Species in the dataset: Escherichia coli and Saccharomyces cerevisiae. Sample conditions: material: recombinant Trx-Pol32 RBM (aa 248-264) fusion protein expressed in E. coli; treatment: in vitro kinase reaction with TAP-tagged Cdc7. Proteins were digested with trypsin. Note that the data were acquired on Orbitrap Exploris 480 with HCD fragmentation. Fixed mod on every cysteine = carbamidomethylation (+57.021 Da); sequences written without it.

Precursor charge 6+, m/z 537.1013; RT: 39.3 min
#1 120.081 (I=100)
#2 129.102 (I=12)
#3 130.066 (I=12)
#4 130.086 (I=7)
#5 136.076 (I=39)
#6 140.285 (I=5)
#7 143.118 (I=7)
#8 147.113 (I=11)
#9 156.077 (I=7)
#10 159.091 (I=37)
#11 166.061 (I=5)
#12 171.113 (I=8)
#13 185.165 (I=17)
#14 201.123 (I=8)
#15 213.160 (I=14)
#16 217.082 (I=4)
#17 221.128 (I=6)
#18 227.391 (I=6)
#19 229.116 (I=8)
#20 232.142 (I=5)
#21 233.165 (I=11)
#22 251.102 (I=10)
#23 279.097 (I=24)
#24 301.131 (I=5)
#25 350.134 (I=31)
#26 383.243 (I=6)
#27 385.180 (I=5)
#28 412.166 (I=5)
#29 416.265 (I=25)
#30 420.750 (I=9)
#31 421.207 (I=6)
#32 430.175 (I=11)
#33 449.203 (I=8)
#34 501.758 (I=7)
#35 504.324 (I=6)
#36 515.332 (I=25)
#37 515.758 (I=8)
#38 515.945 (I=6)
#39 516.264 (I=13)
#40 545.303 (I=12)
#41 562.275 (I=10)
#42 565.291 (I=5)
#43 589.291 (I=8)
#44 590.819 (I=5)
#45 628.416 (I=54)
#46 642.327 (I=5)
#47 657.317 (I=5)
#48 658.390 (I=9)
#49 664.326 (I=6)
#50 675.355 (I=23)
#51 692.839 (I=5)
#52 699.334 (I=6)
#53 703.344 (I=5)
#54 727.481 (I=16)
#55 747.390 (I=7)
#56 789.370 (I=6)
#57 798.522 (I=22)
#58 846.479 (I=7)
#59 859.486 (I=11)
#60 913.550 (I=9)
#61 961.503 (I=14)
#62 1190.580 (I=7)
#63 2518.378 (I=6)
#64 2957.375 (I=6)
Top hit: FLNHPHFHFVEGDISIHSEWIEYHVK, 90%
Modified residues: none
Molecular formula: C153H209N39O39
Precursor mass error: +2.2 ppm
Explained intensity: 38%
Bonds covered: 10 of 25
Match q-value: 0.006
Source protein: Bifunctional polymyxin resistance protein ArnA (arnA, Q8XDZ3)
Position in protein: 356-381
Measured neutral mass: 3216.564 Da
Residues the ladder does not order: F1-L2, N3-H8, V10-E11, G12-D13, I14-I16, S18-I21, E22-Y23, H24-V25
Interpreted peaks:
#1 120.081 (I=100) "F immonium"
#2 129.102 (I=12) "y1-H2O"
#3 130.066 (I=12) "n/a"
#4 130.086 (I=7) "y1-NH3"
#5 136.076 (I=39) "Y immonium"
#6 140.285 (I=5) "n/a"
#7 143.118 (I=7) "n/a"
#8 147.113 (I=11) "y1"
#9 156.077 (I=7) "n/a"
#10 159.091 (I=37) "W immonium"
#11 166.061 (I=5) "n/a"
#12 171.113 (I=8) "n/a"
#13 185.165 (I=17) "n/a"
#14 201.123 (I=8) "n/a"
#15 213.160 (I=14) "n/a"
#16 217.082 (I=4) "n/a"
#17 221.128 (I=6) "n/a"
#18 227.391 (I=6) "n/a"
#19 229.116 (I=8) "n/a"
#20 232.142 (I=5) "n/a"
#21 233.165 (I=11) "a2"
#22 251.102 (I=10) "n/a"
#23 279.097 (I=24) "n/a"
#24 301.131 (I=5) "n/a"
#25 350.134 (I=31) "n/a"
#26 383.243 (I=6) "y3"
#27 385.180 (I=5) "n/a"
#28 412.166 (I=5) "internal EYH-H2O"
#29 416.265 (I=25) "n/a"
#30 420.750 (I=9) "n/a"
#31 421.207 (I=6) "n/a"
#32 430.175 (I=11) "internal EYH"
#33 449.203 (I=8) "n/a"
#34 501.758 (I=7) "n/a"
#35 504.324 (I=6) "n/a"
#36 515.332 (I=25) "n/a"
#37 515.758 (I=8) "b8++"
#38 515.945 (I=6) "n/a"
#39 516.264 (I=13) "n/a"
#40 545.303 (I=12) "n/a"
#41 562.275 (I=10) "n/a"
#42 565.291 (I=5) "n/a"
#43 589.291 (I=8) "b9++"
#44 590.819 (I=5) "n/a"
#45 628.416 (I=54) "n/a"
#46 642.327 (I=5) "n/a"
#47 657.317 (I=5) "n/a"
#48 658.390 (I=9) "n/a"
#49 664.326 (I=6) "y10++"
#50 675.355 (I=23) "y5"
#51 692.839 (I=5) "n/a"
#52 699.334 (I=6) "n/a"
#53 703.344 (I=5) "b11++"
#54 727.481 (I=16) "n/a"
#55 747.390 (I=7) "n/a"
#56 789.370 (I=6) "b13++"
#57 798.522 (I=22) "n/a"
#58 846.479 (I=7) "n/a"
#59 859.486 (I=11) "n/a"
#60 913.550 (I=9) "n/a"
#61 961.503 (I=14) "n/a"
#62 1190.580 (I=7) "y9"
#63 2518.378 (I=6) "n/a"
#64 2957.375 (I=6) "y24"